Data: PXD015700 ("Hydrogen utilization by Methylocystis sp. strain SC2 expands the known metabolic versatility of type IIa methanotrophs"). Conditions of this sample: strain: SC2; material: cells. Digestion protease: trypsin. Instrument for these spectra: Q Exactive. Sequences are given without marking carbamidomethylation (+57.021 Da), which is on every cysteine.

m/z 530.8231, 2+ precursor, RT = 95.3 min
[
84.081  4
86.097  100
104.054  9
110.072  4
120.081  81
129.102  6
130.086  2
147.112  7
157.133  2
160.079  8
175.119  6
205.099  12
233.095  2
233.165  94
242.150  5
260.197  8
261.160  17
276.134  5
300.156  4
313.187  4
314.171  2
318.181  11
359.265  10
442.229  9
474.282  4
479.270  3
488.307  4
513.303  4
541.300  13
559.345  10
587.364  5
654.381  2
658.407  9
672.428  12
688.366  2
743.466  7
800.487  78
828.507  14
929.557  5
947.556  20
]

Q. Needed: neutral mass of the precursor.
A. 1059.632 Da, found by subtracting 1.00728 from the m/z and multiplying the difference by 2.

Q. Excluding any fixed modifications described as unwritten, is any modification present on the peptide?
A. No modification to report.

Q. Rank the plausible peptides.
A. LFGALAEVLK
Confidence in the match: 0.99
Runners-up: -

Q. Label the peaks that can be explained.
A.
84.081 Imm-K-NH3
86.097 Imm-L/I
120.081 Imm-F
129.102 y1-H2O
130.086 y1-NH3
147.112 y1
205.099 int FG
233.165 a2
242.150 int GAL
260.197 y2
261.160 b2
276.134 int FGA
300.156 int AEV
313.187 int GALA
314.171 int LAE
318.181 b3
359.265 y3
474.282 y9^2
488.307 y4
559.345 y5
672.428 y6
743.466 y7
800.487 y8
947.556 y9

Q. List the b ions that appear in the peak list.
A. b2 and b3.

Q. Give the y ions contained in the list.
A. y1, y2, y3, y4, y5, y6, y7, y8 and y9.

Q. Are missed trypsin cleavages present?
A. None present.

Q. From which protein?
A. Glutamine amidotransferase domain-containing protein (EHO51_06735, A0A3G8M3E9, Methylocystis rosea), residues 125 to 134.